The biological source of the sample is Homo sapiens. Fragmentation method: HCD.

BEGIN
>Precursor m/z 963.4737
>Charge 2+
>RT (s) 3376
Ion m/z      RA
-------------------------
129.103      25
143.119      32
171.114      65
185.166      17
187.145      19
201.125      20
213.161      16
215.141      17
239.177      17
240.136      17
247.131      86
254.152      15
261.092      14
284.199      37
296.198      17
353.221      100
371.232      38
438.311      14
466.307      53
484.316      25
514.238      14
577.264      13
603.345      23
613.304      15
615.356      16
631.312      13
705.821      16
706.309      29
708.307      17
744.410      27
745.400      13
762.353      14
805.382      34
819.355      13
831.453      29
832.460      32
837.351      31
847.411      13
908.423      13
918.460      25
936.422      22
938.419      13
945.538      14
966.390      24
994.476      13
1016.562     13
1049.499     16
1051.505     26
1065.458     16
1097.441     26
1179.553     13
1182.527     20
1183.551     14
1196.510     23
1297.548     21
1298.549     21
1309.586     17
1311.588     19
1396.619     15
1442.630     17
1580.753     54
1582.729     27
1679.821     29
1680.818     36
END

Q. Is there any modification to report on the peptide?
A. No modifications to list.

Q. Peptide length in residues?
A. Peptide length = 17 residues.

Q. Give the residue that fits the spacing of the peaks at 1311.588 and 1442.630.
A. Subtraction gives 131.042, which matches the residue mass of methionine (M) (131.040).

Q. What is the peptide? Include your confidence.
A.
#1 AVISLMEMGFDEKEVID (99%)

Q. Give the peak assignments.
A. 247.131 (y2); 603.345 (y5); 847.411 (y7); 994.476 (y8); 1051.505 (y9); 1311.588 (y11); 1442.630 (y12); 171.114 (b2); 284.199 (b3); 371.232 (b4); 484.316 (b5); 615.356 (b6); 744.410 (b7); 1580.753 (b14); 1679.821 (b15); 353.221 (b4-H2O); 466.307 (b5-H2O); 143.119 (a2); 185.166 (internal VI-CO); 201.125 (internal IS); 213.161 (internal VI); 261.092 (internal ME); 1680.818 (b15 13C)

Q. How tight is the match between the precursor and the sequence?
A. Theoretical m/z = 963.4654, thus error = +8.6 ppm.

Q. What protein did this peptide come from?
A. Ubiquitin-associated domain-containing protein 1 (UBAC1, Q9BSL1), residues 293 to 309.

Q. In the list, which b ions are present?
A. b2, b3, b4, b5, b6, b7, b14 and b15.